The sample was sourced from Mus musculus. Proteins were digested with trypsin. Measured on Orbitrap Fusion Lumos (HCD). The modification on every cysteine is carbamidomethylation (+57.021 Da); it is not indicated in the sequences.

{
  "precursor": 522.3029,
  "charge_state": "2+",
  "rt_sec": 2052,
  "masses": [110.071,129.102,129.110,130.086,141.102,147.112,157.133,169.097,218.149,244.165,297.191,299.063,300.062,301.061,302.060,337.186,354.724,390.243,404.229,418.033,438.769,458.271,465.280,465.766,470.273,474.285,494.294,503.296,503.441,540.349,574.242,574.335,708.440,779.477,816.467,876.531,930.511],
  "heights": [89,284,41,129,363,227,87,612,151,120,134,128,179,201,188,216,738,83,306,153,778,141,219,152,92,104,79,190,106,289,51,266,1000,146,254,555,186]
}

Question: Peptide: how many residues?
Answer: Residues: 8.

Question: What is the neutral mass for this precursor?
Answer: Neutral mass: 1042.591 Da; formula: (m/z − 1.00728) × 2.

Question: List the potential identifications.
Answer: LNK[GG]AVWAK
P(correct): 99%

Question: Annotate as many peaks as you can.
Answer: 129.102 (y1-H2O); 130.086 (y1-NH3); 147.112 (y1); 218.149 (y2); 404.229 (y3); 465.766 (y7++); 470.273 (b3); 503.296 (y4); 574.335 (y5); 816.467 (y6); 930.511 (y7)